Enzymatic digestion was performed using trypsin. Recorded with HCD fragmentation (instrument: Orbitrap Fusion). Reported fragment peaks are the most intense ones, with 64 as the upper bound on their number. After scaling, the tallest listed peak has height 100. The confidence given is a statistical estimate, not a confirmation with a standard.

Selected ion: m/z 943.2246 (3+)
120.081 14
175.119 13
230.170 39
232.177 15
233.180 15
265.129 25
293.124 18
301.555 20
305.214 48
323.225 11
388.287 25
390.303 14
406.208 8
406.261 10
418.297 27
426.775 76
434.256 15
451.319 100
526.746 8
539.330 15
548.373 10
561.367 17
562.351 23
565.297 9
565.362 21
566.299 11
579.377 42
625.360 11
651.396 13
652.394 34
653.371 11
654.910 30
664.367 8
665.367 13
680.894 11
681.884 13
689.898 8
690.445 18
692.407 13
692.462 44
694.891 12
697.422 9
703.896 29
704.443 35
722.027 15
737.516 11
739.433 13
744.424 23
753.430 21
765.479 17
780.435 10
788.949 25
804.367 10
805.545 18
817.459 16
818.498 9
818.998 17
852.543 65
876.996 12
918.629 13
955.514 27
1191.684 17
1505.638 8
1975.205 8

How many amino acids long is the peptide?
Its length is 18 residues.

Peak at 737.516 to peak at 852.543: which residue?
The two peaks differ by 115.027; this matches aspartate (D), residue mass 115.027.

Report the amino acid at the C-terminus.
K, that is, lysine.

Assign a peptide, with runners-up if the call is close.
[TMTpro]-K[TMTpro]DPQGNGTVAGFELLLQK[TMTpro]
Certainty: 99%
Close rivals: none close

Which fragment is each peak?
120.081: Imm-F, 305.214: cleaved tag, 426.775: b2++, 451.319: y1, 539.330: b4++, 561.367: y2-H2O, 562.351: y2-NH3, 579.377: y2, 653.371: b7++, 692.462: y3, 694.891: b8-H2O++, 703.896: b8++, 737.516: b1, 744.424: b9-H2O++, 753.430: b9++, 780.435: b10-NH3++, 788.949: b10++, 805.545: y4, 817.459: b11++, 852.543: b2, 918.629: y5, 955.514: b13++